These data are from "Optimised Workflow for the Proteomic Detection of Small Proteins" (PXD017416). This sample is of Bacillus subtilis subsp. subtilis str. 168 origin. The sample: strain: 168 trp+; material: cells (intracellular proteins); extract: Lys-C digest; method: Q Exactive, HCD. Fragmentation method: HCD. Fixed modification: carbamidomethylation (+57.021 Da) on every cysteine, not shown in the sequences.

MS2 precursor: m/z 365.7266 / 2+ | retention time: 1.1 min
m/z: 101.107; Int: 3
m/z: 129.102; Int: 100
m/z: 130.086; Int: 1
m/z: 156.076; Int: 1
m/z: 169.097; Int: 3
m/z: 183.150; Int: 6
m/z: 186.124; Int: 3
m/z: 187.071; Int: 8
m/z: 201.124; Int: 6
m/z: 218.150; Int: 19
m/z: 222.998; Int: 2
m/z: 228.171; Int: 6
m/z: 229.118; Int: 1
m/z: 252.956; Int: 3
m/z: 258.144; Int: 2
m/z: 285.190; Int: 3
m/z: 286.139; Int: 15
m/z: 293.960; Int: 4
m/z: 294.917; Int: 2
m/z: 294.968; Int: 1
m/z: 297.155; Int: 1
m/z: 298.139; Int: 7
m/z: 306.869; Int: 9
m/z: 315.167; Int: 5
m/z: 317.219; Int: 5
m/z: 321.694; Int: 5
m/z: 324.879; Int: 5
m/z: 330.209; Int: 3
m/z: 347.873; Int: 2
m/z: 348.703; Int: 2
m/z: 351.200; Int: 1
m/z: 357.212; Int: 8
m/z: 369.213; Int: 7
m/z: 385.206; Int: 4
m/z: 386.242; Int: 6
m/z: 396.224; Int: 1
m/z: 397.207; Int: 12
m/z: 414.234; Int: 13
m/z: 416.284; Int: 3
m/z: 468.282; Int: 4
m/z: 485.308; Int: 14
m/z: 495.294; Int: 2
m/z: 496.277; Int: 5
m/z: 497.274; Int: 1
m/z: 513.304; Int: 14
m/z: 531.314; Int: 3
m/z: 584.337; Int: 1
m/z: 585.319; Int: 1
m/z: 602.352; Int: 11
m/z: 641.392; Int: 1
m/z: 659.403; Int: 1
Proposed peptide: KIGDVAK
Probability correct: 0.95
Competing matches: none close
Theoretical neutral mass: 729.4385 Da; Precursor error: +0.2 ppm; Matched intensity: 70%; Bond coverage: 4 of 6; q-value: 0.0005; Species: Bacillus subtilis; Neutral mass: 729.439 Da
Peak labels: [(101.107, "a(1)"), (129.102, "y(1)-H2O"), (130.086, "y(1)-NH3"), (201.124, "y(2)-NH3"), (218.150, "y(2)"), (286.139, "int(IGD)"), (317.219, "y(3)"), (357.212, "precursor-NH3++"), (385.206, "int(IGDV)"), (386.242, "a(4)"), (396.224, "b(4)-H2O"), (397.207, "b(4)-NH3"), (414.234, "b(4)"), (485.308, "a(5)"), (495.294, "b(5)-H2O"), (496.277, "b(5)-NH3"), (513.304, "b(5)"), (584.337, "b(6)"), (585.319, "y(6)-NH3"), (602.352, "y(6)")]